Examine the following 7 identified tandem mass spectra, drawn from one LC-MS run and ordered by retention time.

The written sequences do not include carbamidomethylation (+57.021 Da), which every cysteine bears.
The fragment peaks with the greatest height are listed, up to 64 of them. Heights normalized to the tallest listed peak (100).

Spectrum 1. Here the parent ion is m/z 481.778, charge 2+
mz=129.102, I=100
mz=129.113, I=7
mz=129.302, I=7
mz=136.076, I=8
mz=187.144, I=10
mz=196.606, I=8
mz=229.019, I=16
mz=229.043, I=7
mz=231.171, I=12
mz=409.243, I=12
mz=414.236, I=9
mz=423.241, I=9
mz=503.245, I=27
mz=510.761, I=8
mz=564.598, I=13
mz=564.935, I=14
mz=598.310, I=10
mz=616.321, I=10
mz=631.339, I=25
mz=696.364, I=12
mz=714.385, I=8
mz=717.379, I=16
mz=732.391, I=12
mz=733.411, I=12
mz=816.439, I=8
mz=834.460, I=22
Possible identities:
- KTGTDKTLV - 99%
Calculated monoisotopic mass: 961.5444 Da
Cleavages seen: 6 of 8
Species: Homo sapiens
Peak identities: 231.17 -> y2+ | 733.41 -> y7+ | 834.46 -> y8+ | 503.25 -> b5+ | 631.34 -> b6+ | 732.39 -> b7+ | 423.24 -> b8++ | 816.44 -> y8-H2O+ | 714.39 -> b7-H2O+ | 414.24 -> b8-H2O++

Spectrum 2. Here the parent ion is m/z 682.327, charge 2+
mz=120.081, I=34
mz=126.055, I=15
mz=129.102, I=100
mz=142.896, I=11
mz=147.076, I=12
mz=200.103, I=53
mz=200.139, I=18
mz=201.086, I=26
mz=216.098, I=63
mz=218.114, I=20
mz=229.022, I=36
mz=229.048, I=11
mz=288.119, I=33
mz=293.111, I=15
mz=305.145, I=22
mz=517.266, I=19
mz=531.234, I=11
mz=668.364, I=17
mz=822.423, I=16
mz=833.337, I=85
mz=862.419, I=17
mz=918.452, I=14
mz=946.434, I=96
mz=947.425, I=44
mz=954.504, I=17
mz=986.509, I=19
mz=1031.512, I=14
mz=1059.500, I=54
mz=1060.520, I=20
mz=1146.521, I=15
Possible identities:
- KATQCEDLLSQA - 90%
Calculated monoisotopic mass: 1362.6449 Da
Cleavages seen: 5 of 11
Species: Homo sapiens
Peak identities: 218.11 -> y2+ | 305.15 -> y3+ | 200.14 -> b2+ | 833.34 -> b7+ | 946.43 -> b8+ | 1059.50 -> b9+ | 200.10 -> y2-H2O+ | 201.09 -> y2-NH3+ | 288.12 -> y3-NH3+ | 1146.52 -> y10-H2O+ | 1031.51 -> a9+

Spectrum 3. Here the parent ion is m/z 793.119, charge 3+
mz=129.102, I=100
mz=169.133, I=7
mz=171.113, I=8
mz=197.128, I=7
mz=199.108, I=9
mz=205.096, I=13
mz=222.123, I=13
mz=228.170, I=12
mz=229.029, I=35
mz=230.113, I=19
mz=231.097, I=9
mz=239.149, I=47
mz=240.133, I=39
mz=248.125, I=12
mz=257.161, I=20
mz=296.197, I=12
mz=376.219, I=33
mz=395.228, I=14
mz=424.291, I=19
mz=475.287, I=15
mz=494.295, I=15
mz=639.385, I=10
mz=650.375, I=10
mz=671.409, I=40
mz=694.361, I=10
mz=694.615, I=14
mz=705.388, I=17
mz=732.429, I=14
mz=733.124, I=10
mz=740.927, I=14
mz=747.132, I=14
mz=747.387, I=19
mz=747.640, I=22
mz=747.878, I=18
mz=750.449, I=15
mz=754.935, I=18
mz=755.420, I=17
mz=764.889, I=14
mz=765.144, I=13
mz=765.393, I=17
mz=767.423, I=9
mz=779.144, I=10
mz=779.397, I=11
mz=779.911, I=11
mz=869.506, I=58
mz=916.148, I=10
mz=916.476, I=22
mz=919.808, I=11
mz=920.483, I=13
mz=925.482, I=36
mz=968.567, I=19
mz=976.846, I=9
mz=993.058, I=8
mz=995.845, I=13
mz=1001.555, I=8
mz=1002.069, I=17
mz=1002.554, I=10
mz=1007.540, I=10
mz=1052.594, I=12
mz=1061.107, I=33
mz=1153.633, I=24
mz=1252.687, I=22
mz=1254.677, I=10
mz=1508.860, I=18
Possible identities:
- KQPLATQKDLTGQVPTPVVKQT - 90%
Calculated monoisotopic mass: 2376.3377 Da
Cleavages seen: 8 of 21
Species: Homo sapiens
Peak identities: 248.13 -> y2+ | 376.22 -> y3+ | 475.29 -> y4+ | 671.41 -> y6+ | 869.51 -> y8+ | 968.57 -> y9+ | 1061.11 -> y20++ | 257.16 -> b2+ | 639.39 -> b6+ | 705.39 -> b13++ | 1508.86 -> b14+ | 754.94 -> b14++ | 1001.56 -> b19++ | 230.11 -> y2-H2O+ | 231.10 -> y2-NH3+ | 755.42 -> y7-NH3+ | 1052.59 -> y20-NH3++ | 239.15 -> b2-H2O+ | 240.13 -> b2-NH3+ | 993.06 -> b19-NH3++ | 296.20 -> internal-PVV | 395.23 -> internal-VPTP | 424.29 -> internal-PVVK | 494.30 -> internal-PTPVV

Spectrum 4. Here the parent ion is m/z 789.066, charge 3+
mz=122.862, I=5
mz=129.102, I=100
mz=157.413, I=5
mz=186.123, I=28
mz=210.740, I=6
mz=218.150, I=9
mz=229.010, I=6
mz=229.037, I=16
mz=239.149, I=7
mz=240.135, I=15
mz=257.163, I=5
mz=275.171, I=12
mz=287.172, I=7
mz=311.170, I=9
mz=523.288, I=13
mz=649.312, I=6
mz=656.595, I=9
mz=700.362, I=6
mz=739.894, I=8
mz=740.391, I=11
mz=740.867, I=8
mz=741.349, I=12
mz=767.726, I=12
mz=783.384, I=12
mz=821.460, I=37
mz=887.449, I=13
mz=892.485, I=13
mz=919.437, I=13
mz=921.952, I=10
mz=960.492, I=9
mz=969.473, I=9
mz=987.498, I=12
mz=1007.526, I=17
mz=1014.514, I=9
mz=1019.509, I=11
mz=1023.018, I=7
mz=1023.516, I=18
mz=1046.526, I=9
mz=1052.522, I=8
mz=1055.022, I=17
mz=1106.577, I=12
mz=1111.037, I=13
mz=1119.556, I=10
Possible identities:
- KQATVGDINTERPGM(+15.99)LDFTGKA - 90%
Calculated monoisotopic mass: 2364.1744 Da
Cleavages seen: 8 of 21
Species: Homo sapiens
Peak identities: 218.15 -> y2+ | 275.17 -> y3+ | 523.29 -> y5+ | 1052.52 -> y10+ | 919.44 -> y17++ | 1019.51 -> y19++ | 1055.02 -> y20++ | 257.16 -> b2+ | 700.36 -> b7+ | 921.95 -> b17++ | 887.45 -> y17-CH4SO++ | 987.50 -> y19-CH4SO++ | 1023.02 -> y20-CH4SO++ | 239.15 -> b2-H2O+ | 240.14 -> b2-NH3+ | 311.17 -> b3-NH3+ | 783.38 -> precursor-NH3+++ | 287.17 -> internal-TGK

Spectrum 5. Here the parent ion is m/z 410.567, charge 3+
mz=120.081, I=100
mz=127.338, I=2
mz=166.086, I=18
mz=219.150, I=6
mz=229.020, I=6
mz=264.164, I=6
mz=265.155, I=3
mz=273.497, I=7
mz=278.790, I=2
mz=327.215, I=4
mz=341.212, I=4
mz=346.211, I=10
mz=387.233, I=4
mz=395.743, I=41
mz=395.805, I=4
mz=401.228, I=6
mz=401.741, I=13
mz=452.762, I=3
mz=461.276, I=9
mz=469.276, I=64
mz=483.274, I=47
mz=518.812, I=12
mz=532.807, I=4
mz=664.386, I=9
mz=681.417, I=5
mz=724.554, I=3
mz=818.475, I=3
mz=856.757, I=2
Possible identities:
- (+42.01)-AARRALHFVF - 90%
Calculated monoisotopic mass: 1228.6829 Da
Cleavages seen: 4 of 9
Species: Homo sapiens
Peak identities: 166.09 -> y1+ | 265.16 -> y2+ | 681.42 -> b6+ | 341.21 -> b6++ | 818.48 -> b7+ | 483.27 -> b8++ | 532.81 -> b9++ | 664.39 -> b6-NH3+ | 401.23 -> b7-NH3++ | 120.08 -> F immonium

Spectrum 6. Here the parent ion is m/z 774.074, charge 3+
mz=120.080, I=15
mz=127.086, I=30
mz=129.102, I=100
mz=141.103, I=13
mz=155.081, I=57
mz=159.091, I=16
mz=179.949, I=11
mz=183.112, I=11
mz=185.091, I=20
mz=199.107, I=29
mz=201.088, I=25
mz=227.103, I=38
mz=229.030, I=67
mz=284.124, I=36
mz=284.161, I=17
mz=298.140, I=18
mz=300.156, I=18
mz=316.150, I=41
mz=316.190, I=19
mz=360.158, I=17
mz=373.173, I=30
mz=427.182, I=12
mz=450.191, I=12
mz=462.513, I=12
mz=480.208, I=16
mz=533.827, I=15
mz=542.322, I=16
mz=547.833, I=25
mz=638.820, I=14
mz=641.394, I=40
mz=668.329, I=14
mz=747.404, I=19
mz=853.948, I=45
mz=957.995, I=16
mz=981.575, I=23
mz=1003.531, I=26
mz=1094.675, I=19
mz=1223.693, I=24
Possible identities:
- KIKGDVPSVGLEGPDVDLQGPEA - 90%
Calculated monoisotopic mass: 2319.1958 Da
Cleavages seen: 8 of 22
Species: Homo sapiens
Peak identities: 316.15 -> y3+ | 373.17 -> y4+ | 542.32 -> b5+ | 641.39 -> b6+ | 981.58 -> b10+ | 1094.68 -> b11+ | 547.83 -> b11++ | 1223.69 -> b12+ | 853.95 -> b17++ | 201.09 -> y2-H2O+ | 298.14 -> y3-H2O+ | 284.12 -> internal-EGP | 284.16 -> internal-VPS | 300.16 -> internal-GLE | 427.18 -> internal-PDVD

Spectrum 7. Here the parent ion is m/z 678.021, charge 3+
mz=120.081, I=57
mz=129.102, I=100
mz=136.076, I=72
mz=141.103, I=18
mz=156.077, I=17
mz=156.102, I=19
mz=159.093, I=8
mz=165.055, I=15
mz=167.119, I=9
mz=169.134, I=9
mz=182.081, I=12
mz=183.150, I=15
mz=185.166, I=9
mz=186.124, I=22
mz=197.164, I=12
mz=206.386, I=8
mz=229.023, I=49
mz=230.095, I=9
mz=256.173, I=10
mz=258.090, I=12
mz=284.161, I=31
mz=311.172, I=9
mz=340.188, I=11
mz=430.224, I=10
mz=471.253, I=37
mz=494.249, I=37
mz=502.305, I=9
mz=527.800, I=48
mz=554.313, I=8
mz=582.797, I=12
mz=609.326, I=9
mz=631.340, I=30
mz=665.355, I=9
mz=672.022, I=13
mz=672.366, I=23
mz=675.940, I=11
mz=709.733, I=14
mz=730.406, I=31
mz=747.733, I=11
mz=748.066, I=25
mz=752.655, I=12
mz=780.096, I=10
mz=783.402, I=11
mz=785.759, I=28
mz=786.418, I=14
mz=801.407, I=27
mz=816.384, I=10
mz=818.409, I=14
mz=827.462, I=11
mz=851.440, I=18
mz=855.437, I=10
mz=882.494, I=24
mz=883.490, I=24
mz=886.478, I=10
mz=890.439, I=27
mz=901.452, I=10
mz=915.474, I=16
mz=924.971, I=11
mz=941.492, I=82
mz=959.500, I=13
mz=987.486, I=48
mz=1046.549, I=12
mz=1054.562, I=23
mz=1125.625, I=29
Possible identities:
- KAPLEITEYPCVEVRID - 90%
Calculated monoisotopic mass: 2031.0347 Da
Cleavages seen: 6 of 16
Species: Homo sapiens
Peak identities: 502.31 -> y4+ | 631.34 -> y5+ | 730.41 -> y6+ | 890.44 -> y7+ | 987.49 -> y8+ | 494.25 -> y8++ | 882.49 -> b8+ | 941.49 -> b16-NH3++ | 672.02 -> precursor-H2O+++ | 340.19 -> internal-PLE | 554.31 -> internal-PLEIT | 136.08 -> Y immonium | 883.49 -> b8+ M+1

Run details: The sample was prepared from Homo sapiens. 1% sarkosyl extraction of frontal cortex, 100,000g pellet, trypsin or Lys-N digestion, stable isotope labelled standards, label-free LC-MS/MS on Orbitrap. The sample: material: frontal cortex; clinical group: Alzheimer's disease. Proteins were cut into peptides with Lys-N. Peptides were fragmented with HCD and the spectra were recorded on Orbitrap Eclipse.